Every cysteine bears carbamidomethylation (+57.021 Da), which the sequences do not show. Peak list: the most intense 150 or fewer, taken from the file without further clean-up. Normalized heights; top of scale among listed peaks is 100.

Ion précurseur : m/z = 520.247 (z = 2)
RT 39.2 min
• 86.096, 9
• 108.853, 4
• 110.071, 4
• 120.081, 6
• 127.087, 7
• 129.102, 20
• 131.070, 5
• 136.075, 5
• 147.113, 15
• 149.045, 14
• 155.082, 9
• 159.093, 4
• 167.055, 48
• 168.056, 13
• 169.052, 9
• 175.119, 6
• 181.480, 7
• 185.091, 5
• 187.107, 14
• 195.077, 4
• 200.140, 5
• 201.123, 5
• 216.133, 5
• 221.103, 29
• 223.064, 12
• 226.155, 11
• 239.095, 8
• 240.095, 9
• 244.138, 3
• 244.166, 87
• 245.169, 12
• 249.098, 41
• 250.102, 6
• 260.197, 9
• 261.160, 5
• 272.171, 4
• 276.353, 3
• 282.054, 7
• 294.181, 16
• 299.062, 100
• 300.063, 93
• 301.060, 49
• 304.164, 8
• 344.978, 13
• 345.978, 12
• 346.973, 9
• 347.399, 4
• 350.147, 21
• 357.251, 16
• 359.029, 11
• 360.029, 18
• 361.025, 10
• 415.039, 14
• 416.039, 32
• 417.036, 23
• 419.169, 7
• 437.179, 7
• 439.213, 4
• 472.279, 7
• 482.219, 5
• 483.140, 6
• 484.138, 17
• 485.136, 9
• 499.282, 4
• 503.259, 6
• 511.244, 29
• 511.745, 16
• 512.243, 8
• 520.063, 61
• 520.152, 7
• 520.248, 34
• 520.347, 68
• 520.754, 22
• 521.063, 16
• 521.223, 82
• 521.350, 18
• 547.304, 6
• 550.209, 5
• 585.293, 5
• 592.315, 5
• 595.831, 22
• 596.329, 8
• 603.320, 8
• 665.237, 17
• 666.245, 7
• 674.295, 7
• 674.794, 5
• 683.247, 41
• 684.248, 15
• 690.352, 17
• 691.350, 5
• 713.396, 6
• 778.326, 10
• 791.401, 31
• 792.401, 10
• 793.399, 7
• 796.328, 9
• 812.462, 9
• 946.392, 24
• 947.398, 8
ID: (pyro)-QHTSMDLPK
Match probability: 99%
Other contenders: nothing close
Mods: cyclisation to pyroglutamate on the N-terminus
Elemental formula: C44H70N12O15S
Calculated mass: 1038.4804 Da
Backbone bonds with an ion: 7 of 8
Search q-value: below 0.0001
Stretches of unproven order: Q1-H2
Marked peaks: y1 = 147.113, y2 = 244.166, y3 = 357.251, y4 = 472.279, y5 = 603.320, y6 = 690.352, y7 = 791.401, b2 = 249.098, b3 = 350.147, b4 = 437.179, b6 = 683.247, b7 = 796.328, y1-H2O = 129.102, y2-H2O = 226.155, b4-H2O = 419.169, b5-H2O = 550.209, b6-H2O = 665.237, b7-H2O = 778.326, a2 = 221.103, p-H2O^2 = 511.244, p^2 = 520.248, immonium L/I = 86.096, immonium H = 110.071, y2 M+1 = 245.169, b2 M+1 = 250.102, p-H2O^2 M+1 = 511.745, p-H2O^2 M+2 = 512.243, p^2 M+1 = 520.754, b6-H2O M+1 = 666.245, b6 M+1 = 684.248, y6 M+1 = 691.350, y7 M+1 = 792.401, y7 M+2 = 793.399

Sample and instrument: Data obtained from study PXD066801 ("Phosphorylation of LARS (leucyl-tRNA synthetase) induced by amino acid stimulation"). The sample analysed here came from Homo sapiens. Sample details: strain: HEK293T; material: cells; genotype: overexpression of FLAG-tagged LARS; extract: anti-FLAG affinity purification, in-gel digest of LARS band. The sample was digested using trypsin. Instrument of acquisition: Orbitrap Eclipse.